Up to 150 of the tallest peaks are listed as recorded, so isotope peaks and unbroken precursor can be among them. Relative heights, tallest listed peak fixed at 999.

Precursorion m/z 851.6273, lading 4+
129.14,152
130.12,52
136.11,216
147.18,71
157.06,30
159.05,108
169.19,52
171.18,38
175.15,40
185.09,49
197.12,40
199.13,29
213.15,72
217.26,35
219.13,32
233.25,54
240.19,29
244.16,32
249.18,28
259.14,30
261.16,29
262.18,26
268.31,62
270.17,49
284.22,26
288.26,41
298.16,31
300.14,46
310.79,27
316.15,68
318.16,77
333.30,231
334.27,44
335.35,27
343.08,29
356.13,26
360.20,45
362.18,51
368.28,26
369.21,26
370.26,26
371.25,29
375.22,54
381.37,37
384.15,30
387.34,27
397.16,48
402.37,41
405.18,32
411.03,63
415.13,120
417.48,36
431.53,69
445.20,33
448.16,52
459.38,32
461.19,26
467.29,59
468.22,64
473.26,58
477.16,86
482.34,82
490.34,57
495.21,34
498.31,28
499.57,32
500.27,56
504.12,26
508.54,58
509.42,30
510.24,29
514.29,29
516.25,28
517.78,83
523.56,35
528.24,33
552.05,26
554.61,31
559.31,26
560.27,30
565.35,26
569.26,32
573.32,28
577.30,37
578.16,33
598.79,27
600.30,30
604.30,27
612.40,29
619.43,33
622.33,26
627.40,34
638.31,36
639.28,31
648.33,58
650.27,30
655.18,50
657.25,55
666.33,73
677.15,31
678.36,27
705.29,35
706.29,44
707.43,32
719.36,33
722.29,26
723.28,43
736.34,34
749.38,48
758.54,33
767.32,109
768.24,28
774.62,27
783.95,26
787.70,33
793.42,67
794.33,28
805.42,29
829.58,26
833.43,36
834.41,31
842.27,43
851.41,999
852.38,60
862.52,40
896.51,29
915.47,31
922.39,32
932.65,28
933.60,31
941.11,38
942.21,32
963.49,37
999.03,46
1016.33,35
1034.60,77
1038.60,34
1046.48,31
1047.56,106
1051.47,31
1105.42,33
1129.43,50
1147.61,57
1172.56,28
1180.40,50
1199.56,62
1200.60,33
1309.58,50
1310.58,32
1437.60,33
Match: TPDTNHTPVALYPDSDLEKEEEESEEDWK (confidence 99%)
PTMs: none | Elemental formula: C146H215N35O59 | Mass error: -2.9 ppm | Matched intensity: 29% | From protein: NF-kappa-B inhibitor beta (NFKBIB, Q15653) | Organism: Homo sapiens | Neutral mass: 3402.480 Da | Residues the ladder does not order: T1-P2, D3-T4, N5-H6, P8-V9, D14-S15, D16-E18, E26-D27
Peak identities:
mz,ion
129.14,y1-H2O
136.11,imm(Y)
147.18,y1
159.05,imm(W)
171.18,a2
199.13,b2
333.30,y2
415.13,b4
482.34,b9++
517.78,b10++
559.31,y4-H2O
560.27,y4-NH3
577.30,y4
648.33,b6-H2O
666.33,b6
706.29,y5
749.38,b7-H2O
767.32,b7
768.24,b7 isotope
793.42,y6
794.33,y6 isotope
805.42,b15++
922.39,y7
963.49,b9
999.03,y16++
1034.60,b10
1047.56,y17++
1051.47,y8
1147.61,b11
1309.58,y10
1310.58,y10 isotope
1437.60,y11

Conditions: The sample was obtained from Homo sapiens. Recorded for this sample: run type: fraction series; strain: HCCLM3; material: cultured cells; health: hepatocellular carcinoma; medium: DMEM with 10% fetal bovine serum; extract: whole-cell lysate tryptic peptides, high-pH reversed-phase fractionated; fraction: 1. Enzymatic digestion was performed using trypsin. MS instrument: Q Exactive HF | fragmentation: HCD. Fragment tolerance: 0.5 m/z.